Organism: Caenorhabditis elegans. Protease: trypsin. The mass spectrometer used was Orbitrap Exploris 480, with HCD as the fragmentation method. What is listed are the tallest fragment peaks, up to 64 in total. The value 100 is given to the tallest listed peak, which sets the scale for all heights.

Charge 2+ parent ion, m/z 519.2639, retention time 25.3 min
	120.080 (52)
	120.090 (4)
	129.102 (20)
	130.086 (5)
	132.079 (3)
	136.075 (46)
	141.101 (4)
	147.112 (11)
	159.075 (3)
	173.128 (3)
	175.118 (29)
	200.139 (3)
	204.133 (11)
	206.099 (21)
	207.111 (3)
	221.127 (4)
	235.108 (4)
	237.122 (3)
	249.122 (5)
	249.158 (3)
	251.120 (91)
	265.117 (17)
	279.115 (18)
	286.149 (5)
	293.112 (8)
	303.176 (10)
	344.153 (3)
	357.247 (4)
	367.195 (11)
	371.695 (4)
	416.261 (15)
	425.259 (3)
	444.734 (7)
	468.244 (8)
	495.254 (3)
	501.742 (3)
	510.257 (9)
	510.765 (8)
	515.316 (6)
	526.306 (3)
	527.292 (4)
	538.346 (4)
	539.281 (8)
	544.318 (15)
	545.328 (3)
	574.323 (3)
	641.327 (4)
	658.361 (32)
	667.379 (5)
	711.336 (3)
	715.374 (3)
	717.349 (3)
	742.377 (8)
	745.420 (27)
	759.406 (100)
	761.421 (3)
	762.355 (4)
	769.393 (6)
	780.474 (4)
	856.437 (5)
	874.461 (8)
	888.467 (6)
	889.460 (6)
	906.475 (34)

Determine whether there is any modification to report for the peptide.
Nope.

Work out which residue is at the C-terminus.
Arginine, written R.

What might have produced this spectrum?
MFTNQLQR
Chance of being right: 99%
Competing matches: nothing close

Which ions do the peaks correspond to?
759.406 y6; 251.120 a2; 120.080 F immonium; 906.475 y7; 658.361 y5; 175.118 y1; 279.115 b2; 544.318 y4; 416.261 y3; 303.176 y2; 510.257 prec-H2O++; 742.377 y6-NH3; 444.734 y7-H2O++; 888.467 y7-H2O; 286.149 y2-NH3; 249.122 int FT; 527.292 y4-NH3; 371.695 y6-NH3++; 641.327 y5-NH3; 221.127 int FT-CO; 344.153 int TNQ; 526.306 y4-H2O

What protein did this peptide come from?
Protein argonaute-1 (alg-1, G5EES3), residues 633 to 640.

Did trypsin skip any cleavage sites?
Zero.

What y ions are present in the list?
y1, y2, y3, y4, y5, y6 and y7.

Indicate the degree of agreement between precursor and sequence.
Calculation gives m/z 519.2635, hence an error of +0.8 ppm.